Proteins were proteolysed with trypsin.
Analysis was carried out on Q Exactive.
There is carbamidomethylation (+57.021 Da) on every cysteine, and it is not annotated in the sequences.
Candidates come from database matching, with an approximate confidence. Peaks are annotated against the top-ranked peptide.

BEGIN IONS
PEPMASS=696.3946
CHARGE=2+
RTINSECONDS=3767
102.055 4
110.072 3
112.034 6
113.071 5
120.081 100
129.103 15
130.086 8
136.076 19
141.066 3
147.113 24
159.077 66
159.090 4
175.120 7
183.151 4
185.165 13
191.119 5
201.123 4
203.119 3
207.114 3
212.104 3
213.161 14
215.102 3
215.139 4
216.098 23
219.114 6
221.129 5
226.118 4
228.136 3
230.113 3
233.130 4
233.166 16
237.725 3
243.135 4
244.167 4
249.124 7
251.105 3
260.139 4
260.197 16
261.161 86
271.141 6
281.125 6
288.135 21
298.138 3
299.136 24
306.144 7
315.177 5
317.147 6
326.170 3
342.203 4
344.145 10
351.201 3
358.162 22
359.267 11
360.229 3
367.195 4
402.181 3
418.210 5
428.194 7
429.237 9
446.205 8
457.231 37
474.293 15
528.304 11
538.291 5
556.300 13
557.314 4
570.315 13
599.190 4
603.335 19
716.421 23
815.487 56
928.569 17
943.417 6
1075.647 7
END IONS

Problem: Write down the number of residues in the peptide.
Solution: Number of residues: 13.

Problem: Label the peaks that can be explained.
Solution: y1 147.113, y2 260.197, y3 359.267, y4 474.293, y5 603.335, y6 716.421, y7 815.487, y8 928.569, y9 1075.647, b2 159.077, b3 216.098, b4 317.147, y1-18 129.103, y1-17 130.086, b2-18 141.066, b4-18 299.136, b5-18 446.205, internal IV-28 185.165, internal AGT-18 212.104, internal IV 213.161, internal DV 215.102, internal LE-28 215.139, internal TF-28 221.129, internal AGT 230.113, internal FI-28 233.166, internal LE 243.135, internal TF 249.124, internal FI 261.161, internal GTF-18 288.135, internal GTF 306.144, internal VLE 342.203, internal EDV 344.145, internal LED 358.162, internal FIV 360.229, internal VLED 457.231, imm(E) 102.055, imm(F) 120.081

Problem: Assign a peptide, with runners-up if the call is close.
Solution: SAGTFIVLEDVIK (99%)

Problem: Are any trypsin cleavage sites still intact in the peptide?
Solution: Count: 0.

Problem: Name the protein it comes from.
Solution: Cysteine--tRNA ligase (cysS, S5ZYS9, Treponema pedis), residues 283 to 295.

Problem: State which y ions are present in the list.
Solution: y1, y2, y3, y4, y5, y6, y7, y8 and y9.

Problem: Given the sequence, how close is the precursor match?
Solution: Since the calculated m/z is 696.3927, the error works out to +2.8 ppm.